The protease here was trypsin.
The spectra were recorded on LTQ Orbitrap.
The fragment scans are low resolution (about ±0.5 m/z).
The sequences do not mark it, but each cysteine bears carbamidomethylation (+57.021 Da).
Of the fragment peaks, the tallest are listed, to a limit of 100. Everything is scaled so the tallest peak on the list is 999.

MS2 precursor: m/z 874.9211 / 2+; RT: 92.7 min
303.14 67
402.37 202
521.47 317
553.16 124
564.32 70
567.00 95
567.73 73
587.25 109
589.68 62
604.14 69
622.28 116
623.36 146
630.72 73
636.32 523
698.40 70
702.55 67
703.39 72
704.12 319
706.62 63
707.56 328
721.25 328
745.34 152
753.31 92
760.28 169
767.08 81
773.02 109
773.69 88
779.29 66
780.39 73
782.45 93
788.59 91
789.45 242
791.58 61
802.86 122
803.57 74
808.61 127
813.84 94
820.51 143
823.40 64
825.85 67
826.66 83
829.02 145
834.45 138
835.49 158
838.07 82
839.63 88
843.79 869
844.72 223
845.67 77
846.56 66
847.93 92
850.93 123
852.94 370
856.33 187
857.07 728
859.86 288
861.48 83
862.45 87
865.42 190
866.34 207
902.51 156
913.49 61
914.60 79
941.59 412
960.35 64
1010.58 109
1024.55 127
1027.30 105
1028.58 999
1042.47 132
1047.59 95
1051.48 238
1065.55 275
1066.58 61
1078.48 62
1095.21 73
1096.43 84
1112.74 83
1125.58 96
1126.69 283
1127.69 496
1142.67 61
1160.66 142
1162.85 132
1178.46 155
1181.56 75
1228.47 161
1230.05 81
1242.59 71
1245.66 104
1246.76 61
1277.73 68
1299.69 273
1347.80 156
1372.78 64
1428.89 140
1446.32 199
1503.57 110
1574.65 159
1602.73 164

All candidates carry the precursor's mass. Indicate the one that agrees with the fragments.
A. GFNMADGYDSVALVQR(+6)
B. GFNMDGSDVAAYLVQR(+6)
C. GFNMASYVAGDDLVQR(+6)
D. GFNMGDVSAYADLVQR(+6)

Candidate D.

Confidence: 0.99
Assigned peaks: y4 = 521.47; y10^2 = 564.32; b6-18 = 604.14; b6 = 622.28; y5 = 636.32; b7-18 = 703.39; y6 = 707.56; b7 = 721.25; y14^2 = 773.02; a8 = 780.39; b9-18 = 861.48; b9-17 = 862.45; y8 = 941.59; y9-18 = 1010.58; b10-18 = 1024.55; y9 = 1028.58; b10 = 1042.47; b11-17 = 1096.43; y10 = 1127.69; b12 = 1228.47; y11 = 1242.59; y12 = 1299.69